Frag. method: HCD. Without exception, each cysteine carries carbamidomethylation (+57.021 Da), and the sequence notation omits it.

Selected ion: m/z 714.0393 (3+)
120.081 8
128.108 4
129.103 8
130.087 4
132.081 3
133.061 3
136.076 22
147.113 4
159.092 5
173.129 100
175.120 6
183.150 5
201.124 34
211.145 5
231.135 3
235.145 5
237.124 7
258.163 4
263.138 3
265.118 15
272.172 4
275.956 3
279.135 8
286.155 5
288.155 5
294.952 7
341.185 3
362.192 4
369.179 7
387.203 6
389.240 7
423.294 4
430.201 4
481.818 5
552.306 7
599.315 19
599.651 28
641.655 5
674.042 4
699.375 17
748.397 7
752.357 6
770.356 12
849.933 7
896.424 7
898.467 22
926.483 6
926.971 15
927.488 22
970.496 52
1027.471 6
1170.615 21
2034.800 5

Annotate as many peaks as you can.
y1 +K = 147.11, y3 +IE = 389.24, y4 +Y = 552.31, y5 +F = 699.38, y7 +NL = 926.48, y9 +PF = 1170.62, y14^2+ = 849.93, y15^2+ +P = 898.47, y16^2+ +G = 926.97, b2 +SI = 201.12, b3 +S = 288.16, b10 = 970.50, y1-18 = 129.10, y1-17 = 130.09, y5-18^2+ = 341.19, a2 = 173.13, internal-PGVD = 369.18, imm F = 120.08, imm Y = 136.08

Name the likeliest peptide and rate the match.
  SISGPGVDKEPFNLFYIEK (0.99)